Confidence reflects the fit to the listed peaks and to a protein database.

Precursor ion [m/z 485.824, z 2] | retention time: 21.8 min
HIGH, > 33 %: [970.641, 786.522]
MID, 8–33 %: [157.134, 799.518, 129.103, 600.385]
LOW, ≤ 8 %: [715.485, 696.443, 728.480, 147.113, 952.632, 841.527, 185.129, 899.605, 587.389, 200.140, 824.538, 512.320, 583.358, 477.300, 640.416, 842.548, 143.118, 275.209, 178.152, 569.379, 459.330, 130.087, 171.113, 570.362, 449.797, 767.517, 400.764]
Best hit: AIAKQALKK
Probability: 0.99
Modifications: none
Molecular formula: C44H83N13O11
Calculated mass: 969.6335 Da
Matched intensity: 78%
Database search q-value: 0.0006
Protein's organism: Homo sapiens
Precursor neutral mass: 969.633 Da
Order not shown by the fragments: none
Fragment ions: 129.103 [y1-H2O], 130.087 [y1-NH3], 147.113 [y1], 157.134 [a2], 185.129 [b2], 275.209 [y2], 459.330 [y4], 512.320 [b5], 570.362 [y5-NH3], 583.358 [b6], 587.389 [y5], 696.443 [b7], 715.485 [y6], 786.522 [y7], 824.538 [b8], 899.605 [y8], 970.641 [precursor]

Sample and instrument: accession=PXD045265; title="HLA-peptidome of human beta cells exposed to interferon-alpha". The sample derives from Homo sapiens. Conditions of this sample: strain: ECN90 beta-cell line; material: pancreatic beta cells; treatment: interferon-alpha; fraction: odd HPLC fractions pool. Sample preparation did not include digestion with a protease. The instrument used was Q Exactive HF.